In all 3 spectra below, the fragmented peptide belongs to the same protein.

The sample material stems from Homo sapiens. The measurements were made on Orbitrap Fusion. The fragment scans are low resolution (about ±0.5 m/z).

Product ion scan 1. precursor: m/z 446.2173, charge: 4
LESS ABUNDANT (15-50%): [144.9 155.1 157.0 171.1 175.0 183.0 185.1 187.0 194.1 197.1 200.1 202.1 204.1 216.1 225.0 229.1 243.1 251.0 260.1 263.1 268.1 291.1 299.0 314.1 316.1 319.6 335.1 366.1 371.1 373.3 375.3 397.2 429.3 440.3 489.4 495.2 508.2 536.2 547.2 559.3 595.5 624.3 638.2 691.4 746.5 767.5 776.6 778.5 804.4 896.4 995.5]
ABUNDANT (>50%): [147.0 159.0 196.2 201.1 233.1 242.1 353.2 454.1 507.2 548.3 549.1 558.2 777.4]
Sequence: YDGK(+8.01)WEVEEMK(+8.01)ESK(+8.01)
Confidence in the match: 0.99
Annotation:
m/z 242.1: y2
m/z 159.0: immonium W
m/z 507.2: y4
m/z 371.1: y3
m/z 896.4: y7
m/z 155.1: y1
m/z 767.5: y6
m/z 638.2: y5 or b10++
m/z 251.0: a2
m/z 319.6: y5++
m/z 995.5: y8
m/z 225.0: y2-NH3

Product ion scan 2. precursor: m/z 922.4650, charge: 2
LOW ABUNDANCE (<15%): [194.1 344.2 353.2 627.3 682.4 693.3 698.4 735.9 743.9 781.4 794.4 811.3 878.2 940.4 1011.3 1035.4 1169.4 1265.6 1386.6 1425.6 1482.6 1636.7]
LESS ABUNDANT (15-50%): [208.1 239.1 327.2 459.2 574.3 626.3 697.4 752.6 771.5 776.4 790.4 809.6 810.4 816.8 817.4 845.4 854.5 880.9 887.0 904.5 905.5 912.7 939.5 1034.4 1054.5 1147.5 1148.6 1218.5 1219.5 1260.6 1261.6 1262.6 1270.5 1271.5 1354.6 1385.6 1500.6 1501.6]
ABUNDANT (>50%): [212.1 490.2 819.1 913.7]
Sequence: AK(+8.01)K(+8.01)DDTDDEIAK(+8.01)YDGK(+8.01)
Confidence in the match: 0.99
Annotation:
m/z 819.1: y14++
m/z 913.7: precursor-H2O++
m/z 212.1: y2
m/z 490.2: y4
m/z 810.4: y7
m/z 697.4: y6
m/z 1500.6: y13
m/z 327.2: y3 or b3-NH3
m/z 626.3: y5
m/z 1501.6: y13 isotope
m/z 208.1: b2
m/z 1270.5: y11
m/z 790.4: b7
m/z 1147.5: b10
m/z 887.0: y15++
m/z 1218.5: b11
m/z 1054.5: y9
m/z 1219.5: b11 isotope
m/z 1354.6: b12
m/z 574.3: b5
m/z 1034.4: b9
m/z 939.5: y8
m/z 845.4: b15++
m/z 459.2: b4
m/z 1148.6: b10 isotope
m/z 1385.6: y12
m/z 1271.5: y11 isotope
m/z 940.4: y8 isotope
m/z 1386.6: y12 isotope
m/z 194.1: y2-H2O
m/z 693.3: y12++
m/z 1035.4: b9 isotope
m/z 1169.4: y10
m/z 698.4: y6 isotope
m/z 627.3: y5 isotope
m/z 344.2: b3
m/z 1482.6: y13-H2O
m/z 811.3: y7 isotope
m/z 1636.7: y14

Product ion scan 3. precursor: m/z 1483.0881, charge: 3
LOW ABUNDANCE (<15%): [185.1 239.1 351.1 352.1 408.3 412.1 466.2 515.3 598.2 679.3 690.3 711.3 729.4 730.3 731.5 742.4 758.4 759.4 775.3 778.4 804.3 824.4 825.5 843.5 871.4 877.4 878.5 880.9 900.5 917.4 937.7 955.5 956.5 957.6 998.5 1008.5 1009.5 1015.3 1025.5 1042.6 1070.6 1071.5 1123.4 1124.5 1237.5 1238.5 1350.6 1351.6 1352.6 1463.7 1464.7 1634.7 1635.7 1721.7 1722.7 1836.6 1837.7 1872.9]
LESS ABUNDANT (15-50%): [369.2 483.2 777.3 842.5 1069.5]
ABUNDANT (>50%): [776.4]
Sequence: THLYTLILNPDNSFEILVDQSVVNSGNLLNDMTPPVNPSR(+10.01)
Confidence in the match: 0.99
Annotation:
m/z 776.4: y7
m/z 777.3: y7 isotope
m/z 842.5: b7
m/z 483.2: y4
m/z 369.2: y3
m/z 1069.5: b9
m/z 1237.5: y11
m/z 729.4: b6
m/z 955.5: b8
m/z 877.4: y8
m/z 1008.5: y9
m/z 956.5: b8 isotope
m/z 843.5: b7 isotope
m/z 1350.6: y12
m/z 1238.5: y11 isotope
m/z 1123.4: y10
m/z 1070.6: b9 isotope
m/z 711.3: b6-H2O
m/z 758.4: y7-H2O
m/z 1009.5: y9 isotope
m/z 679.3: y6
m/z 878.5: y8 isotope
m/z 1721.7: y16
m/z 730.3: b6 isotope
m/z 824.4: b7-H2O
m/z 1351.6: y12 isotope
m/z 185.1: y1
m/z 515.3: b4
m/z 1836.6: b33++
m/z 598.2: b5-H2O
m/z 1463.7: y13
m/z 1635.7: y15 isotope
m/z 1042.6: b18++
m/z 1634.7: y15
m/z 239.1: b2
m/z 1722.7: y16 isotope
m/z 466.2: y4-NH3
m/z 351.1: y3-H2O
m/z 1124.5: y10 isotope

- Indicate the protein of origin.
  Calnexin (CANX, P27824).

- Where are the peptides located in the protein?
  AKKDDTDDEIAKYDGK (88-103), YDGKWEVEEMKESK (100-113), THLYTLILNPDNSFEILVDQSVVNSGNLLNDMTPPVNPSR (235-274).

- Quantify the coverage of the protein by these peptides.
  The covered part amounts to 66 of 592 residues (11%).